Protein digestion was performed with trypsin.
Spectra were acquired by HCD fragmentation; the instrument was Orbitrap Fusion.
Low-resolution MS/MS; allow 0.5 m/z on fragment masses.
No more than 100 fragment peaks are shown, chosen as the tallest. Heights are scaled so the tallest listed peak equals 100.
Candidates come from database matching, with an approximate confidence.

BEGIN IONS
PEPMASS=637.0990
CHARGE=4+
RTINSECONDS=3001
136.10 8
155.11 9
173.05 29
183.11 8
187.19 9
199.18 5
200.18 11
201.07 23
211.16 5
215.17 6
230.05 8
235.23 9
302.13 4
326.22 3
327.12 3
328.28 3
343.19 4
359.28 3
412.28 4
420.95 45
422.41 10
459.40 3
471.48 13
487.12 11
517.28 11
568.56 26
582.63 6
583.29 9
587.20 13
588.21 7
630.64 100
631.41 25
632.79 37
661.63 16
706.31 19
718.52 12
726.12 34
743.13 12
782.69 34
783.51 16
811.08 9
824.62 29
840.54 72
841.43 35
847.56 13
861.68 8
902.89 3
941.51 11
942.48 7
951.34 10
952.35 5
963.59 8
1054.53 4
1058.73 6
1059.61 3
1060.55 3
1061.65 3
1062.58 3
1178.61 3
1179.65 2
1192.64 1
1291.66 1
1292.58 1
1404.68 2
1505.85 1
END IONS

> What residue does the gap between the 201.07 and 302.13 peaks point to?
The step is 101.06; threonine (T) has residue mass 101.05 and matches it.

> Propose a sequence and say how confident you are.
AETQSQPHVLSAELLTPGVQGVRK
Reliability: 0.99

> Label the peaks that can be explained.
y8 840.54
y8(2+) 420.95
p-H2O(4+) 632.79
y8 M+1 841.43
y22(3+) 782.69
a2 173.05
b2 201.07
y20(3+) 706.31
y5 587.20
y9(2+) 471.48
b5 517.28
y9 941.51
y18(2+) 951.34
b2-H2O 183.11
y4(2+) 230.05
y9 M+1 942.48
y20(2+) 1058.73
y10 1054.53
b4-H2O 412.28
b3 302.13
y4 459.40
y17(2+) 902.89
b11 1178.61
b11 M+1 1179.65

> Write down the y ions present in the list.
y4, y5, y8, y9, y10, y17, y18, y20 and y22.

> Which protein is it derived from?
Sickle tail protein (Skt, A2AQ25), residues 1520 to 1543; it is shared, with other genes numbering 1.

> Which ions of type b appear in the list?
b2, b3, b5 and b11.